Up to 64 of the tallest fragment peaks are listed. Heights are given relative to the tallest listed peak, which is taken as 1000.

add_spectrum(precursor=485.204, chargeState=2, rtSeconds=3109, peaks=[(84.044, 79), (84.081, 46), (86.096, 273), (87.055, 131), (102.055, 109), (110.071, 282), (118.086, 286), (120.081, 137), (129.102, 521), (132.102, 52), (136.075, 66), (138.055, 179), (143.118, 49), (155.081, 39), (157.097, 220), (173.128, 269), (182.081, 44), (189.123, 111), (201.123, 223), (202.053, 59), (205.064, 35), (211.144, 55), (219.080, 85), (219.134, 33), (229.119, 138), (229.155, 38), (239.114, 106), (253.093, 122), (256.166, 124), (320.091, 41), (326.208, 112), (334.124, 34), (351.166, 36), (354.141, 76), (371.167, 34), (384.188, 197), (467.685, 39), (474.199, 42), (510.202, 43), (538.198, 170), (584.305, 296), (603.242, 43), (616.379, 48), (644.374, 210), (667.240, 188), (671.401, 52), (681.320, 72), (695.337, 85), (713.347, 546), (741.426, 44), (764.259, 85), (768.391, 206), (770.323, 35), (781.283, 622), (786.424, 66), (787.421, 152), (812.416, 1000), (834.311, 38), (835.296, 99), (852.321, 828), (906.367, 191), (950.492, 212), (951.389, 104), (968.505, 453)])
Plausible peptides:
  AM[+15.9949]GDFENAV | high
Species: Homo sapiens | Observed mass: 968.393 Da
Matched peaks: {"Imm-E-H2O": 84.044, "Imm-N": 87.055, "Imm-E": 102.055, "y1+": 118.086, "Imm-F": 120.081, "b2-CH4SO+": 155.081, "y2+": 189.123, "b2+": 219.080, "int(M[+15.9949]GD)": 320.091, "b5-CH4SO+": 474.199, "a5+": 510.202, "b5+": 538.198, "b6-CH4SO+": 603.242, "b6+": 667.240, "b7-NH3+": 764.259, "b7+": 781.283, "b8-H2O+": 834.311, "b8-NH3+": 835.296, "b8+": 852.321}

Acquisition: Sample source (organism): Homo sapiens. The sample: run type: fraction series; strain: SK-N-MC expressing HLA-A*02:01; material: cells; health: Ewing sarcoma; treatment: untreated; extract: HLA class I peptides (bb7.2 immunoprecipitation); fraction: 8. There was no protease digestion in this experiment. The instrument was Orbitrap Fusion.